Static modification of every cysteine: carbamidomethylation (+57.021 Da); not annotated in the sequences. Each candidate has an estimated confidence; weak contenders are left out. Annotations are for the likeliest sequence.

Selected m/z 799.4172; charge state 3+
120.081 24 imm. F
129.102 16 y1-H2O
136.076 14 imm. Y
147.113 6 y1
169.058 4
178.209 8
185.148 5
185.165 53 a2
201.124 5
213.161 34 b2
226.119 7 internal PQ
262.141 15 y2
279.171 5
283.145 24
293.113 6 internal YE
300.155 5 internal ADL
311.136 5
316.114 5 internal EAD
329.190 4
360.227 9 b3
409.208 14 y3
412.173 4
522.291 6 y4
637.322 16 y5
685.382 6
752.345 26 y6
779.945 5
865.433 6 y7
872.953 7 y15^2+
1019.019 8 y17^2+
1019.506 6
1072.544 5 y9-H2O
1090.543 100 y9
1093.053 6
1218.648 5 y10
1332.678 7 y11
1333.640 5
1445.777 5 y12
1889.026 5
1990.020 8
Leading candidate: IVFYEADLLNKPQIN(deam)DIFDK (prob. 99%)
Mods: deamidation on N15 | Mass error: -0.6 ppm | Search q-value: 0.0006 | Organism: Trichoplusia ni

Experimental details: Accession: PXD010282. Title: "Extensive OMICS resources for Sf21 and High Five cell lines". Species in the dataset: Spodoptera frugiperda and Trichoplusia ni. Experimental condition: strain: High Five; material: cells; extract: tryptic peptides, high pH reversed-phase prefractionated; method: MaxQuant Andromeda peak list, HCD FTMS. Cleaved with trypsin. These are deconvoluted peaks, so an ion of higher charge, the precursor included, can appear at its 1+ m/z.